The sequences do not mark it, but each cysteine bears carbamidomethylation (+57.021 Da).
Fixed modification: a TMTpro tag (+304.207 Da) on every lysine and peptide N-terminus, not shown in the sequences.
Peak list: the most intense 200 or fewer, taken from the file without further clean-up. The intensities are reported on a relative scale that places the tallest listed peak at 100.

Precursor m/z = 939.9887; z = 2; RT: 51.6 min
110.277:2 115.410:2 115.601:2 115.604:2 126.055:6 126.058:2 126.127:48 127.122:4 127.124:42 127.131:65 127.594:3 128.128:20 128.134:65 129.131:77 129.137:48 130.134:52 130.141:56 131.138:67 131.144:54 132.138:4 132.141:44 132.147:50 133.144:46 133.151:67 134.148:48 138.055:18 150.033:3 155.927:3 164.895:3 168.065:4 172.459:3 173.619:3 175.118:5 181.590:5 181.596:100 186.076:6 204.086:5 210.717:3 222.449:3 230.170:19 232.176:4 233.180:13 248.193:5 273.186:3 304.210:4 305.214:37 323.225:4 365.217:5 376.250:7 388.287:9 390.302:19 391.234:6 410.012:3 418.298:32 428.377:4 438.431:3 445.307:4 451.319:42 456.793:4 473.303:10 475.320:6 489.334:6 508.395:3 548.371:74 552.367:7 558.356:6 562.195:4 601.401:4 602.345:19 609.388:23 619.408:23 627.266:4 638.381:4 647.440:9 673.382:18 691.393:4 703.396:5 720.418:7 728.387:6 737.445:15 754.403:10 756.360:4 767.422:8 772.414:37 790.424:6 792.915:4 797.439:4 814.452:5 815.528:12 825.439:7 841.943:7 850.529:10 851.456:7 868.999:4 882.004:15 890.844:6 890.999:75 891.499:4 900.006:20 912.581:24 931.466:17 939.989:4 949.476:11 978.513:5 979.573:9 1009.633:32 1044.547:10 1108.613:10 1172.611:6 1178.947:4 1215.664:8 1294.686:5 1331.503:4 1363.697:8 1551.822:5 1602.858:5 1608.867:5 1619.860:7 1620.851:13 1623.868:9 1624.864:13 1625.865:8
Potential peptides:
#1 IAS(+79.97)DEEIQGTK (confidence 99%)
PTMs: phosphorylation on S3 | Molecular formula: C65[13C]14H134N15[15N]4O30P | Error: -0.2 ppm | Explained intensity: 61% | Residues the ladder does not order: S3-D4
Peak identities:
y1	451.319
y2	552.367
y3	609.388
y4	737.445
y5	850.529
y6	979.573
y7	1108.613
b1	418.298
b2	489.334
y4-NH3	720.418
y10-H3PO4	1363.697
b3-H3PO4	558.356
b4-H3PO4	673.382
b7-H3PO4	1044.547
b8-H3PO4	1172.611
a1	390.302
precursor-H3PO4 2+	890.999
precursor-NH3 2+	931.466
precursor 2+	939.989
tag ion	305.214
reporter	126.127
reporter	127.122
reporter	127.124
reporter	127.131
reporter	128.128
reporter	128.134
reporter	129.131
reporter	129.137
reporter	130.134
reporter	130.141
reporter	131.138
reporter	131.144
reporter	132.138
reporter	132.141
reporter	132.147
reporter	133.144
reporter	133.151
reporter	134.148
precursor-H3PO4 2+ isotope	891.499

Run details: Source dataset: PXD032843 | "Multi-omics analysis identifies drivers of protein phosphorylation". Taxonomy: Mus musculus. The sample: strain: Collaborative Cross strains (mixed in multiplex); material: heart; treatment: fasted 6 hours; extract: Fe-NTA phosphopeptide enrichment; multiplexed samples: male and female mice of 58 Collaborative Cross strains plus pooled reference. The digest was prepared with trypsin. Fragmentation used: HCD.